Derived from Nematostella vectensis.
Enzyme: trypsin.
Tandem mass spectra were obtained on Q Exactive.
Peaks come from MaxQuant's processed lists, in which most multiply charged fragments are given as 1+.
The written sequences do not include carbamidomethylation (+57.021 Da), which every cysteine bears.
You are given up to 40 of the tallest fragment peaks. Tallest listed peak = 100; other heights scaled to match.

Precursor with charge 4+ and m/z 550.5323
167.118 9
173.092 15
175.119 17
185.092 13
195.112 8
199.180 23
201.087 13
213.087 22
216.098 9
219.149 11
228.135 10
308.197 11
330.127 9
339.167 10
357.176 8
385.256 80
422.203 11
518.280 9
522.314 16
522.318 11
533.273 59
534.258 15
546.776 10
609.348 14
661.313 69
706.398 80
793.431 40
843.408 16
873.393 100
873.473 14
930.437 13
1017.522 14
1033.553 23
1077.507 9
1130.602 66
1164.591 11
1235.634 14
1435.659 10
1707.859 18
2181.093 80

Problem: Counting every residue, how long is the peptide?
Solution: 20 residues long.

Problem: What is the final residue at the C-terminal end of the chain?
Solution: Residue: arginine (R).

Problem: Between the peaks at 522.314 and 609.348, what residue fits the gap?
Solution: The peaks are 87.034 apart, matching serine (S) with residue mass 87.032.

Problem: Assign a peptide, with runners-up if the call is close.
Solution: EAYKDASAKAEELSPSHPIR
Confidence: 99%

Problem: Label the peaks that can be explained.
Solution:
173.09	a2
175.12	y1
201.09	b2
330.13	int AEE
385.26	y3
518.28	y9++
522.31	y4
609.35	y5
706.40	y6
793.43	y7
1164.59	y10
1235.63	y11
1707.86	y16